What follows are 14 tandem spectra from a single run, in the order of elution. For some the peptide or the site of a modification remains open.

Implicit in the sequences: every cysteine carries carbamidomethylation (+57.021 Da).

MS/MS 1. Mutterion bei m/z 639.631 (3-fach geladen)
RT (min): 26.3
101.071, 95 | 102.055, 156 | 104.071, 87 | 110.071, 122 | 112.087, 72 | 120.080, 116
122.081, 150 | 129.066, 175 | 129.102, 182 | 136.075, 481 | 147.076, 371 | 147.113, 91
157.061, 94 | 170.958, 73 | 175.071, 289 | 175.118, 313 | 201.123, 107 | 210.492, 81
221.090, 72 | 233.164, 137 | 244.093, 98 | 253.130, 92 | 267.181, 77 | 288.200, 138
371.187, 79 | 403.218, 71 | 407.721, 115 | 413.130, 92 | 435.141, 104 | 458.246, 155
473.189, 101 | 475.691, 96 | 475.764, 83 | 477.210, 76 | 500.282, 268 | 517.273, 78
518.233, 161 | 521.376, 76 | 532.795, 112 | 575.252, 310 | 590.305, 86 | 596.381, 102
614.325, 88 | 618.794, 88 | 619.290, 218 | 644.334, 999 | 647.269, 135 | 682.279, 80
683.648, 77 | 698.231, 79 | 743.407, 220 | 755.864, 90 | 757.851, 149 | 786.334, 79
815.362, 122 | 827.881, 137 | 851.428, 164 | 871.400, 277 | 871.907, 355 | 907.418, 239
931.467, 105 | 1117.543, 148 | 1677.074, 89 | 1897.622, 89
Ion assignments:
m/z 101.071: imm(Q)
m/z 102.055: imm(E)
m/z 110.071: imm(H)
m/z 112.087: imm(R-NH3)
m/z 147.076: a2
m/z 157.061: b2-H2O
m/z 175.071: b2
m/z 175.118: y1
m/z 244.093: b3-H2O
m/z 500.282: y4
m/z 618.794: y12-H2O++
m/z 619.290: y12-NH3++
m/z 644.334: y6
m/z 743.407: y7
m/z 755.864: y15++
m/z 827.881: y17++
m/z 1117.543: y11
ID: SSSGSAQGHDASTVGSPVER as its M+1 isotope - 90%
Matched intensity: 38% | Cleavages seen: 8 of 19 | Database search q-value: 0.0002 | Residues whose order the peaks leave open: G4-S5, A6-H9, D10-T13, G15-S16, P17-E19

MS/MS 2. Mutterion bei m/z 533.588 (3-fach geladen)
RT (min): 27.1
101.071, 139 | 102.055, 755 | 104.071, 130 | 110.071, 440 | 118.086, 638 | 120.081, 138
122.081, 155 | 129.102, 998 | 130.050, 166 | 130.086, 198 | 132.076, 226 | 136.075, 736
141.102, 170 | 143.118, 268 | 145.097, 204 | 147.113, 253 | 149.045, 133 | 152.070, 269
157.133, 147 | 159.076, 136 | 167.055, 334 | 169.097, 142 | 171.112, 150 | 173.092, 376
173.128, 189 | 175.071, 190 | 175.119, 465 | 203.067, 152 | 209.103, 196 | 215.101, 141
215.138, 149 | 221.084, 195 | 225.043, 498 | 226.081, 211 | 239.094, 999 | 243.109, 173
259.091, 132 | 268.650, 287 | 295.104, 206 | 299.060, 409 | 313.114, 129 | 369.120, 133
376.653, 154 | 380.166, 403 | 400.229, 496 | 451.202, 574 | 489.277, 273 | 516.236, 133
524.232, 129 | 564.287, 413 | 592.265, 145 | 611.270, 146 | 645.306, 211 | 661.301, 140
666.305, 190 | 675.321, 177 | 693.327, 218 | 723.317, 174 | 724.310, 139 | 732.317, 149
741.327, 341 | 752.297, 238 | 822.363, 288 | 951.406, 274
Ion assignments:
m/z 101.071: imm(Q)
m/z 102.055: imm(E)
m/z 110.071: imm(H)
m/z 118.086: y1
m/z 215.101: y2-NH3
m/z 226.081: b2-NH3
m/z 243.109: b2
m/z 380.166: b3
m/z 451.202: b4
m/z 564.287: b5
m/z 675.321: b6-H2O
m/z 693.327: b6
m/z 732.317: b13-NH3++
m/z 822.363: b7
m/z 951.406: b8
ID: NQHALEEEKGTENV as its M+1 isotope - 98%
Matched intensity: 28% | Cleavages seen: 8 of 13 | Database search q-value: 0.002 | Residues whose order the peaks leave open: N1-Q2, K9-N13

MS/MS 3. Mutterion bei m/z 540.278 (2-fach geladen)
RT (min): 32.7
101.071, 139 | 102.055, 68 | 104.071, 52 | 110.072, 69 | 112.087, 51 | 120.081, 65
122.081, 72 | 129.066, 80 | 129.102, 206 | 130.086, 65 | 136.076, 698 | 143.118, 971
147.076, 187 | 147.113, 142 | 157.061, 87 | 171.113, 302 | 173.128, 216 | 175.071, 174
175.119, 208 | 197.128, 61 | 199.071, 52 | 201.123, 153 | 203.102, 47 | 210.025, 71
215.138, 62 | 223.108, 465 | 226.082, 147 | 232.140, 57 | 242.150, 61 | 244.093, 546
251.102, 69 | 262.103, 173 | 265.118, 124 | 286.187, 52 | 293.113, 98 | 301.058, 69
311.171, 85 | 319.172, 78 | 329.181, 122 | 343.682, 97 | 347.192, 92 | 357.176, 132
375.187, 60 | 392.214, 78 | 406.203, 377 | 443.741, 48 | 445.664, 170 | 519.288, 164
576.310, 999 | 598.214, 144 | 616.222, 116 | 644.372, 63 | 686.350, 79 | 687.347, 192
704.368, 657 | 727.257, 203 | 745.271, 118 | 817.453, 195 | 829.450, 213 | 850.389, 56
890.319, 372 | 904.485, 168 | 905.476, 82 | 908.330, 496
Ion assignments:
m/z 101.071: imm(Q)
m/z 112.087: imm(R-NH3)
m/z 147.076: a2
m/z 157.061: b2-H2O
m/z 175.071: b2
m/z 175.119: y1
m/z 232.140: y2
m/z 244.093: b3-H2O
m/z 262.103: b3
m/z 311.171: int SLQ-H2O
m/z 319.172: y3
m/z 329.181: int SLQ
m/z 343.682: y7-H2O++
m/z 347.192: a4
m/z 357.176: b4-H2O
m/z 375.187: b4
m/z 406.203: y4
m/z 443.741: y9-H2O++
m/z 519.288: y5
m/z 576.310: y6
m/z 687.347: y7-NH3
m/z 704.368: y7
m/z 817.453: y8
m/z 904.485: y9
ID: SSSLQGLSSGR as its M+1 isotope - 99%
Matched intensity: 43% | Cleavages seen: 9 of 10 | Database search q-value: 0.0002 | Residues whose order the peaks leave open: none

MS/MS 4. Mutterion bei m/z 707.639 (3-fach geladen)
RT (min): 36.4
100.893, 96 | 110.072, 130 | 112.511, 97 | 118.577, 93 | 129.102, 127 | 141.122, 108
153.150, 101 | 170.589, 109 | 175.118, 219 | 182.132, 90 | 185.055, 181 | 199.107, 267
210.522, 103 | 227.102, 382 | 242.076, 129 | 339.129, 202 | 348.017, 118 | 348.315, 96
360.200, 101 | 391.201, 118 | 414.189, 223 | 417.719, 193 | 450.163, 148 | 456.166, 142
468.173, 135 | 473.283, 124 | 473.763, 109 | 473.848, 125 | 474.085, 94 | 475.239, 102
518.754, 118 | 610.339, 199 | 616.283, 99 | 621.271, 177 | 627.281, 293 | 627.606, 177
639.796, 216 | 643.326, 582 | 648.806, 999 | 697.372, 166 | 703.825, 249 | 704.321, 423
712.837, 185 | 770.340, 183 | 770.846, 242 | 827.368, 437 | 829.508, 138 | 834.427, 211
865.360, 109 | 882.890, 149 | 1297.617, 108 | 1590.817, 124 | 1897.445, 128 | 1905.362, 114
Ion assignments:
m/z 110.072: imm(H)
m/z 175.118: y1
m/z 185.055: b2
m/z 199.107: int PE-CO
m/z 227.102: int PE
m/z 242.076: b3
m/z 339.129: b4
m/z 417.719: y7++
m/z 450.163: b5-H2O
m/z 468.173: b5
m/z 473.283: y4
m/z 475.239: y8++
m/z 518.754: y9++
m/z 610.339: y5
m/z 627.281: y16+++
m/z 639.796: y11-H2O++
m/z 648.806: y11++
m/z 697.372: y6
m/z 703.825: y12-H2O++
m/z 704.321: y12-NH3++
m/z 712.837: y12++
m/z 770.340: y13++
m/z 770.846: y13++ isotope
m/z 827.368: y14++
m/z 834.427: y7
m/z 882.890: y15-H2O++
ID: SN[-17.0265]GPENDQPYSDHSHGIQR - 70%

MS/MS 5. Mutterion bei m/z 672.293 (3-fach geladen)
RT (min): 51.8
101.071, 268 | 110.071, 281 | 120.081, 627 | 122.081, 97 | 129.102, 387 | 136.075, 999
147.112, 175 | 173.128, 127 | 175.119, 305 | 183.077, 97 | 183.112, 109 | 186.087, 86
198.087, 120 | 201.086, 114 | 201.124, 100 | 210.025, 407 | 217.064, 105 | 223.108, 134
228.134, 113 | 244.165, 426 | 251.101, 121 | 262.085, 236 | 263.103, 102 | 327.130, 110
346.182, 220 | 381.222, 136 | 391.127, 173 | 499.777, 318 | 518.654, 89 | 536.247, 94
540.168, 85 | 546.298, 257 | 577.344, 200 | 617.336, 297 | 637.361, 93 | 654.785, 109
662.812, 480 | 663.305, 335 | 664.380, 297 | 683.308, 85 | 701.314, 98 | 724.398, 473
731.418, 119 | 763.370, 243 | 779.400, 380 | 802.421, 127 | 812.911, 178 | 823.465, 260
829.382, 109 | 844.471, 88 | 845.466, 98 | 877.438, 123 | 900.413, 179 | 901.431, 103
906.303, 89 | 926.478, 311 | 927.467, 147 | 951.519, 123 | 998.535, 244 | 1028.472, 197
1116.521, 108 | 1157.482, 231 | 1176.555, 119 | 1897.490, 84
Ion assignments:
m/z 101.071: a1
m/z 110.071: imm(H)
m/z 120.081: imm(F)
m/z 129.102: y1-H2O
m/z 136.075: imm(Y)
m/z 147.112: y1
m/z 244.165: y2
m/z 381.222: y3
m/z 577.344: y5
m/z 664.380: y6
m/z 779.400: y7
m/z 926.478: y8
m/z 1176.555: y10
ID: QDNSTM[+15.9949]GSSYFDSPVHPK as its M+2 isotope - 75% / QDN[+0.9840]STM[+15.9949]GSSYFDSPVHPK as its M+1 isotope - 10%
A deamidated peptide is hard to tell from a heavier isotope of the unmodified one.

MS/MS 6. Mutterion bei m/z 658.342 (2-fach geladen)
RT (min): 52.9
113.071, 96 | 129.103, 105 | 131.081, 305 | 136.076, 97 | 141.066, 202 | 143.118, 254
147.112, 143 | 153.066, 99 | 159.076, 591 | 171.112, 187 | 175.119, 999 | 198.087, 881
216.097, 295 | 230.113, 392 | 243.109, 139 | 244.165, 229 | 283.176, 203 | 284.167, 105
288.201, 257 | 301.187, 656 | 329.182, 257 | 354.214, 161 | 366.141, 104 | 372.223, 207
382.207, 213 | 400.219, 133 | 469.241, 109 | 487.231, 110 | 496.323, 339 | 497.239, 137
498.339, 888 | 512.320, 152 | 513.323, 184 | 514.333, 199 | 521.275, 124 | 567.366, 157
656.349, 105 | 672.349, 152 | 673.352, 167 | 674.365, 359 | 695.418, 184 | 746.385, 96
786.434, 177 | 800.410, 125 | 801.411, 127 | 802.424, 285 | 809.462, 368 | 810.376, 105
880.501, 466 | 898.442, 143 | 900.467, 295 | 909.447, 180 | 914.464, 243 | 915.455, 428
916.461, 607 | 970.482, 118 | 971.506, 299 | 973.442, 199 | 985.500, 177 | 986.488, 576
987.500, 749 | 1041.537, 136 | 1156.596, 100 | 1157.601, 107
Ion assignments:
m/z 131.081: a2
m/z 141.066: b2-H2O
m/z 159.076: b2
m/z 175.119: y1
m/z 198.087: b3-H2O
m/z 216.097: b3
m/z 288.201: y2
m/z 301.187: a4
m/z 329.182: b4
m/z 372.223: a5
m/z 382.207: b5-H2O
m/z 400.219: b5
m/z 496.323: y4-H2O
m/z 497.239: b6-NH3
m/z 514.333: y4
m/z 674.365: y5
m/z 802.424: y6
m/z 916.461: y7
m/z 970.482: y8-NH3
m/z 987.500: y8
m/z 1157.601: y10
ID: GTGLANQCP[+15.9949]IIR - 75%

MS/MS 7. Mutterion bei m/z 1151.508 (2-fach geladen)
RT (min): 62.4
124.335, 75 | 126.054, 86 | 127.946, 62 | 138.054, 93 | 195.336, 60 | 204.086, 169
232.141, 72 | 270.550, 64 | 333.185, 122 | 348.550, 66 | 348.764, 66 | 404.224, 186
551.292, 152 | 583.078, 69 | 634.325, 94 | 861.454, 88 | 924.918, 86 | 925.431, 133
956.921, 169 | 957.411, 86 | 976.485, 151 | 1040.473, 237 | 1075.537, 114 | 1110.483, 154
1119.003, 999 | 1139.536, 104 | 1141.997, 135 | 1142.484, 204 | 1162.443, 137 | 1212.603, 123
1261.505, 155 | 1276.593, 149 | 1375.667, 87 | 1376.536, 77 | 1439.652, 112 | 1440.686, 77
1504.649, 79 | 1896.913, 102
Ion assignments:
m/z 232.141: y2
m/z 333.185: y3
m/z 404.224: y4
m/z 551.292: y5
m/z 634.325: y6-CH4SO
m/z 861.454: y8-CH4SO
m/z 924.918: y16-CH4SO++
m/z 925.431: y8
m/z 956.921: y16++
m/z 1040.473: y9
m/z 1075.537: y10-CH4SO
m/z 1119.003: prec-CH4SO++
m/z 1139.536: y10
m/z 1141.997: prec-H2O++
m/z 1142.484: prec-NH3++
m/z 1162.443: b10
m/z 1212.603: y11-CH4SO
m/z 1261.505: b11
m/z 1276.593: y11
m/z 1375.667: y12-CH4SO
m/z 1376.536: b12
m/z 1439.652: y12
m/z 1504.649: b13
ID: ATTDTNEEYHVDQVM[+15.9949]FATGR as its M+1 isotope - 99%
Matched intensity: 73% | Cleavages seen: 11 of 19 | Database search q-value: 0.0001 | Residues whose order the peaks leave open: A1-D4, T5-E8, V14-M15, G19-R20

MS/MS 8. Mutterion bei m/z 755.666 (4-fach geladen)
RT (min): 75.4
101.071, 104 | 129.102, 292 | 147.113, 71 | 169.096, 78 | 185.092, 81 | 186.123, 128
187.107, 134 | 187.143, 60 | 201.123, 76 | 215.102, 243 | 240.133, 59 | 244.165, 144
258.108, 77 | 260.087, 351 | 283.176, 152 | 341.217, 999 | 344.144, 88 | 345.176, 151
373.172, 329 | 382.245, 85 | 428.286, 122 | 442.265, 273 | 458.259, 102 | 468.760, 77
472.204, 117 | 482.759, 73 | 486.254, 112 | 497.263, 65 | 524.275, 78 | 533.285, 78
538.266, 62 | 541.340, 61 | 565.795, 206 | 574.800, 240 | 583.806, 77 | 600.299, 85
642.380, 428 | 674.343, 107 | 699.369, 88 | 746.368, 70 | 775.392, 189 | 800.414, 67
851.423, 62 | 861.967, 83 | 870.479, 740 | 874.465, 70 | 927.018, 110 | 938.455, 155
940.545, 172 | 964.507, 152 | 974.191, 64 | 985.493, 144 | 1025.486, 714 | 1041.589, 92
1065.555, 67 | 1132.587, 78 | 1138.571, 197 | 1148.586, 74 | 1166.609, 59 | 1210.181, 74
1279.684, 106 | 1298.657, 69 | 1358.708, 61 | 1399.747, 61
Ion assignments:
m/z 101.071: imm(Q)
m/z 129.102: y1-H2O
m/z 147.113: y1
m/z 186.123: int GK
m/z 187.107: a2
m/z 201.123: int TV
m/z 215.102: b2
m/z 244.165: y2
m/z 258.108: int EQ
m/z 283.176: int PGK
m/z 341.217: y3
m/z 344.144: b3
m/z 382.245: int PGKV
m/z 442.265: y4
m/z 472.204: b4
m/z 482.759: b9++
m/z 524.275: b10-H2O++
m/z 533.285: b10++
m/z 574.800: b11-H2O++
m/z 583.806: b11++
m/z 600.299: b5
m/z 642.380: y6
m/z 851.423: b8
m/z 861.967: y17-NH3++
m/z 870.479: y17++
m/z 927.018: y18++
m/z 940.545: y9
m/z 964.507: b9
m/z 1041.589: y10
m/z 1065.555: b10
m/z 1132.587: b22++
m/z 1148.586: b11-H2O
m/z 1166.609: b11
m/z 1210.181: y24++
m/z 1279.684: b12
m/z 1358.708: y13
ID: VDEQKPPGITTLPGKVDTTTGQITVTPPK as its M+1 isotope - 99%
Matched intensity: 60% | Cleavages seen: 18 of 28 | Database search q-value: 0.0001 | Residues whose order the peaks leave open: V1-D2, P6-G8, P13-V16, D17-T19, G21-Q22, T24-V25

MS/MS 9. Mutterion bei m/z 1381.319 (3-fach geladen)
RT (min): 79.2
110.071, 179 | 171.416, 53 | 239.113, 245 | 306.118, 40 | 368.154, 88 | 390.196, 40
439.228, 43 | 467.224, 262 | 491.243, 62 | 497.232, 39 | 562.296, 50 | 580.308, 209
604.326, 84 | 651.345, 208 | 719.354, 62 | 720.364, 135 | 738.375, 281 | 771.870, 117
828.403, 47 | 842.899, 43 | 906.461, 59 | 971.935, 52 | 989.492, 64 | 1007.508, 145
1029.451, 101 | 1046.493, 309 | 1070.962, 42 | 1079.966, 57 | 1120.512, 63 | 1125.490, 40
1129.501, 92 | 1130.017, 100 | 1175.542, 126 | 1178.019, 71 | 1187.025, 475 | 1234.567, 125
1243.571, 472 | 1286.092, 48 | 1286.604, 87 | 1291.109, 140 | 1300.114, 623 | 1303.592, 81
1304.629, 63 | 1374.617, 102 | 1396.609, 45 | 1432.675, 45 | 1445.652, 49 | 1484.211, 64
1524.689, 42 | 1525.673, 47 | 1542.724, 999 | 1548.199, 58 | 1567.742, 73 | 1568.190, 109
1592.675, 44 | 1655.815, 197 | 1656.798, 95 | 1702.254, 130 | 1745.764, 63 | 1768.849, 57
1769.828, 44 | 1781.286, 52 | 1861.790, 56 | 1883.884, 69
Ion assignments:
m/z 110.071: imm(H)
m/z 239.113: b2
m/z 368.154: b3
m/z 390.196: y3
m/z 439.228: a4
m/z 467.224: b4
m/z 491.243: y4
m/z 497.232: int PAAQE
m/z 562.296: b5-H2O
m/z 580.308: b5
m/z 604.326: y5
m/z 651.345: b6
m/z 719.354: y6
m/z 720.364: b7-H2O
m/z 738.375: b7
m/z 771.870: y14++
m/z 828.403: y15++
m/z 842.899: b16++
m/z 906.461: b9
m/z 971.935: b18++
m/z 989.492: b10-H2O
m/z 1007.508: b10
m/z 1029.451: b19++
m/z 1046.493: y9
m/z 1070.962: b20-H2O++
m/z 1079.966: b20++
m/z 1120.512: b21-H2O++
m/z 1129.501: b21++
m/z 1175.542: y10
m/z 1178.019: b22-H2O++
m/z 1187.025: b22++
m/z 1234.567: b23-H2O++
m/z 1243.571: b23++
m/z 1286.604: y23++
m/z 1291.109: b24-H2O++
m/z 1300.114: b24++
m/z 1303.592: y11
m/z 1304.629: b13
m/z 1374.617: y12
m/z 1432.675: b14
m/z 1445.652: y13
m/z 1524.689: y14-H2O
m/z 1525.673: y14-NH3
m/z 1542.724: y14
m/z 1548.199: b29++
m/z 1567.742: y28++
m/z 1655.815: y15
m/z 1702.254: y31++
m/z 1745.764: y32++
m/z 1781.286: y33++
m/z 1883.884: y17
ID: HTEVIASPATPAEQHDEEDTVDILPAAQEPTEDLTQDK as its M+1 isotope - 99%
Matched intensity: 90% | Cleavages seen: 28 of 37 | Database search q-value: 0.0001 | Residues whose order the peaks leave open: H1-T2, P8-A9, P11-E13, P30-E32, Q36-K38

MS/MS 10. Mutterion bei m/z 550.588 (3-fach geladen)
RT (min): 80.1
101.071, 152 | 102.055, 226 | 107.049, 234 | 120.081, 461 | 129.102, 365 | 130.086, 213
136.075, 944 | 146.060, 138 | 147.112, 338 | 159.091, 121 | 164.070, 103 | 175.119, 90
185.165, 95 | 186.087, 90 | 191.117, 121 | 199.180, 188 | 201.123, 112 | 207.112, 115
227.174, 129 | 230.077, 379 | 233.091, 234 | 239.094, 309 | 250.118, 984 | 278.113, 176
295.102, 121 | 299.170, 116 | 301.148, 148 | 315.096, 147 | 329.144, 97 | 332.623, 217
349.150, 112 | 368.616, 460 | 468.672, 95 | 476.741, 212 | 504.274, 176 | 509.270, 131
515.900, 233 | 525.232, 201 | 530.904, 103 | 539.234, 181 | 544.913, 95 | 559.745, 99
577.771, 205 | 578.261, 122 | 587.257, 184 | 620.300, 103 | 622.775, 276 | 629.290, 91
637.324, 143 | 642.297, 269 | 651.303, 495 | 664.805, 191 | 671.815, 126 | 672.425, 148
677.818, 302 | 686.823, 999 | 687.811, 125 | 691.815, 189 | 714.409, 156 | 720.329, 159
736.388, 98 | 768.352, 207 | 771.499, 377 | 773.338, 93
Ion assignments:
m/z 101.071: imm(Q)
m/z 120.081: imm(F)
m/z 129.102: y1-H2O
m/z 130.086: y1-NH3
m/z 136.075: imm(Y)
m/z 147.112: y1
m/z 186.087: int GQ
m/z 201.123: int IS
m/z 250.118: a2
m/z 278.113: b2
m/z 349.150: b3
m/z 504.274: y5
m/z 544.913: prec-NH3+++
m/z 577.771: y11++
m/z 642.297: y12-H2O++
m/z 651.303: y12++
m/z 677.818: y13-H2O++
m/z 686.823: y13++
m/z 714.409: y7
m/z 768.352: y14++
ID: NYAFSDISPLAGQTK with a calcium ion in place of two protons (+37.947 Da) (unlocalised) - 45% / NYAFSDLSPLAGQTK with a calcium ion in place of two protons (+37.947 Da); the site is not settled - 45%
I/L variants: identical fragment masses.

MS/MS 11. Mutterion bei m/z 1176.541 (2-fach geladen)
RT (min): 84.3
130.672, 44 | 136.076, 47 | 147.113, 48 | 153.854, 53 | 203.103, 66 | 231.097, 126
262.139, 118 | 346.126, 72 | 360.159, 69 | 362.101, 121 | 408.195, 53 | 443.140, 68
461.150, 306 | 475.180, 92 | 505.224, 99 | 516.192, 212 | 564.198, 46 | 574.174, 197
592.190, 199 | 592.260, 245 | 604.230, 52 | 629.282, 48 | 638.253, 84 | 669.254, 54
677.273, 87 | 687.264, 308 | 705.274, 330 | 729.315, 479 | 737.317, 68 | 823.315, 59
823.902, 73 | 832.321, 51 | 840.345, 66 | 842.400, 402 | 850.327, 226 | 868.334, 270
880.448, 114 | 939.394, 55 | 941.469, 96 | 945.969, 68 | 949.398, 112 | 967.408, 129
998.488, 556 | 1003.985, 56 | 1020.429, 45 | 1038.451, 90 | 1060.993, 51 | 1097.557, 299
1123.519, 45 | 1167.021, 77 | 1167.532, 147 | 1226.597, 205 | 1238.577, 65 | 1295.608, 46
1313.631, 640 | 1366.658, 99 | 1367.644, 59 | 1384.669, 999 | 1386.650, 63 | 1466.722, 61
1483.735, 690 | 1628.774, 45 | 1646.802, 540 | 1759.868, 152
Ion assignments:
m/z 136.076: imm(Y)
m/z 147.113: y1
m/z 203.103: a2
m/z 231.097: b2
m/z 262.139: y2
m/z 346.126: b3
m/z 360.159: int DML
m/z 362.101: int DDM
m/z 408.195: int MLY
m/z 443.140: b4-H2O
m/z 461.150: b4
m/z 505.224: y4
m/z 564.198: a5
m/z 574.174: b5-H2O
m/z 592.190: b5
m/z 592.260: y5
m/z 687.264: b6-H2O
m/z 705.274: b6
m/z 729.315: y6
m/z 823.902: y15++
m/z 840.345: a7
m/z 842.400: y7
m/z 850.327: b7-H2O
m/z 868.334: b7
m/z 880.448: y16++
m/z 941.469: y8
m/z 945.969: y17++
m/z 949.398: b8-H2O
m/z 967.408: b8
m/z 998.488: y9
m/z 1020.429: b9-H2O
m/z 1038.451: b9
m/z 1060.993: y19++
m/z 1097.557: y10
m/z 1167.021: prec-H2O++
m/z 1167.532: prec-NH3++
m/z 1226.597: y11
m/z 1295.608: y12-H2O
m/z 1313.631: y12
m/z 1366.658: y13-H2O
m/z 1367.644: y13-NH3
m/z 1384.669: y13
m/z 1466.722: y14-NH3
m/z 1483.735: y14
m/z 1628.774: y15-H2O
m/z 1646.802: y15
m/z 1759.868: y16
ID: TEDDMLYVASEVGVLHSNEDK as its M+1 isotope - 99%
Matched intensity: 89% | Cleavages seen: 18 of 20 | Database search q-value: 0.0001 | Residues whose order the peaks leave open: T1-E2, N18-E19

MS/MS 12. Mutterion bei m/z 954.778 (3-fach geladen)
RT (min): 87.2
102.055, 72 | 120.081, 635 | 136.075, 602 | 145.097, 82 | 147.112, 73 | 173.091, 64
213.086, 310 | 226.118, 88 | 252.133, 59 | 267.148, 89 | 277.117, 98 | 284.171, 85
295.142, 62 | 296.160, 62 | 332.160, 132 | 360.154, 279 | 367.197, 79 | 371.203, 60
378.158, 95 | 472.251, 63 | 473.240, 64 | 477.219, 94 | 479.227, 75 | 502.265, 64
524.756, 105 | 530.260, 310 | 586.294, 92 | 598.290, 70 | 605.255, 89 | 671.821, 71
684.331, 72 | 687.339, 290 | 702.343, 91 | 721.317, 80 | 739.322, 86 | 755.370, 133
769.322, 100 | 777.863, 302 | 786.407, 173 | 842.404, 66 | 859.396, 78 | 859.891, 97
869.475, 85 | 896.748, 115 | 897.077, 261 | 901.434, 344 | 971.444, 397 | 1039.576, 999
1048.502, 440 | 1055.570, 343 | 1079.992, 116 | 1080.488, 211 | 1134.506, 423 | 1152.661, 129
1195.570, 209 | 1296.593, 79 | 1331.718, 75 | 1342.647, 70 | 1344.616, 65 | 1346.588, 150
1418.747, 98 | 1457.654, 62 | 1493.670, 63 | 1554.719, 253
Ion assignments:
m/z 102.055: imm(E)
m/z 120.081: imm(F)
m/z 136.075: imm(Y)
m/z 145.097: a2
m/z 147.112: y1
m/z 173.091: b2
m/z 213.086: int PD
m/z 226.118: int PQ
m/z 252.133: b3-H2O
m/z 267.148: y2-NH3
m/z 284.171: y2
m/z 295.142: int FF
m/z 296.160: int TPP
m/z 332.160: int AYP
m/z 360.154: int PDF
m/z 367.197: b4
m/z 371.203: y3
m/z 472.251: y4
m/z 524.756: y9++
m/z 530.260: int PPTAY
m/z 586.294: y5
m/z 598.290: y10++
m/z 605.255: int PQSEY
m/z 671.821: y11++
m/z 684.331: b7-H2O
m/z 687.339: y6
m/z 702.343: b7
m/z 769.322: int PDFFFD
m/z 777.863: y13++
m/z 786.407: y7
m/z 859.396: y14++
m/z 859.891: y14++ isotope
m/z 896.748: y23+++
m/z 897.077: y23+++ isotope
m/z 901.434: y8
m/z 1048.502: y9
m/z 1079.992: y18++
m/z 1080.488: y18++ isotope
m/z 1195.570: y10
m/z 1342.647: y11
m/z 1344.616: y23++
m/z 1457.654: y12
m/z 1554.719: y13
ID: ATPPTAYPQSEYPDFFFDVTNTSHK as its M+2 isotope - 99%
Matched intensity: 65% | Cleavages seen: 17 of 24 | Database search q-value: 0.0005 | Residues whose order the peaks leave open: A1-T2, T5-Y7, P8-E11

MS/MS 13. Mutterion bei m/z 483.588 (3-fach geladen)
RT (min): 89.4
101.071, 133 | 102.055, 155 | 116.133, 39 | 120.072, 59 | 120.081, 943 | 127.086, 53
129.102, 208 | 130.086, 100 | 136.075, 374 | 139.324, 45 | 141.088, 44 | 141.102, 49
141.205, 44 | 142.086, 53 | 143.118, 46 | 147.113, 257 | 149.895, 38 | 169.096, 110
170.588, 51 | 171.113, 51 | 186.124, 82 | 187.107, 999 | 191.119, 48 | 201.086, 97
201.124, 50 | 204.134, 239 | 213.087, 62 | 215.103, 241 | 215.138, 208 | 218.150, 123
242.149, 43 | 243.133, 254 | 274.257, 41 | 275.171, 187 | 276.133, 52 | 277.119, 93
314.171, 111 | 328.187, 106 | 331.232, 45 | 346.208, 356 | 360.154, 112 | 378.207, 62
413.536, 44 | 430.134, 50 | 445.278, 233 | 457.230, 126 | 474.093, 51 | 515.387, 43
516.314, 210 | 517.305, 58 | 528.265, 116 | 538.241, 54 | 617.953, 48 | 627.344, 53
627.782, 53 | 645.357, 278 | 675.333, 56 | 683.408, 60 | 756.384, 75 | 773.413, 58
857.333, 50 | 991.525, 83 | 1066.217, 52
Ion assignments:
m/z 101.071: imm(Q)
m/z 102.055: imm(E)
m/z 120.081: imm(F)
m/z 129.102: y1-H2O
m/z 130.086: y1-NH3
m/z 143.118: int AV-CO
m/z 147.113: y1
m/z 171.113: int AV
m/z 186.124: y2-H2O
m/z 187.107: a2
m/z 201.086: int EA
m/z 204.134: y2
m/z 215.103: b2
m/z 215.138: int IE-CO
m/z 242.149: int AVA
m/z 243.133: int IE
m/z 275.171: y3
m/z 276.133: int FQ
m/z 314.171: int IEA
m/z 328.187: b3
m/z 346.208: y4
m/z 378.207: y8-H2O++
m/z 445.278: y5
m/z 457.230: b4
m/z 516.314: y6
m/z 528.265: b5
m/z 627.344: y7-H2O
m/z 645.357: y7
m/z 675.333: b6
m/z 756.384: y8-NH3
m/z 773.413: y8
m/z 991.525: y10
ID: DVIEAFQEAVAAGK as its M+1 isotope - 99%
Matched intensity: 75% | Cleavages seen: 12 of 13 | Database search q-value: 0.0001 | Residues whose order the peaks leave open: D1-V2

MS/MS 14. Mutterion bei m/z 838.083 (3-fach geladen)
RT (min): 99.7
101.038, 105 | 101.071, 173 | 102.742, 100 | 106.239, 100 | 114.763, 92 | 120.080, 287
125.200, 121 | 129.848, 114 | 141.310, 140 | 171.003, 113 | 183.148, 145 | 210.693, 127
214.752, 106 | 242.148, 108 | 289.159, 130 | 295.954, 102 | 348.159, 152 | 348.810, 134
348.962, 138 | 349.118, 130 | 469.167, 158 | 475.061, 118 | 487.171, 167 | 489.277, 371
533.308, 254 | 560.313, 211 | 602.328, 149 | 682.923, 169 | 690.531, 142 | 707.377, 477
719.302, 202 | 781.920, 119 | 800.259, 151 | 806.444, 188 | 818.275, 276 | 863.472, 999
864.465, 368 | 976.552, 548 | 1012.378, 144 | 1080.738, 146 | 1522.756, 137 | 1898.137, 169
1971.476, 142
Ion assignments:
m/z 101.071: imm(Q)
m/z 120.080: imm(F)
m/z 242.148: int LQ
m/z 289.159: y2
m/z 469.167: b6-H2O
m/z 487.171: b6
m/z 489.277: y4
m/z 533.308: int PPPLQ
m/z 560.313: y5
m/z 707.377: y6
m/z 800.259: b9-H2O
m/z 806.444: y7
m/z 818.275: b9
m/z 863.472: y8
m/z 976.552: y9
m/z 1012.378: b11
ID: GGN[+0.9840]GEASDEPPPLQSVLGVFASLNR - 80%

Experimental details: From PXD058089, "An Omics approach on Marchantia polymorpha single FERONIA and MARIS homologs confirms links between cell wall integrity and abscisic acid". Source organism: Marchantia polymorpha. Experimental condition: run type: fraction series; material: thallus with rhizoids; pooled conditions: Tak-1, Tak-2, Mpfer-1, Mpmri-1; extract: strong cation exchange fractionation; fraction: SCX fraction 6. The peptides result from digestion with trypsin. Instrument = Q Exactive Plus; fragmentation = HCD.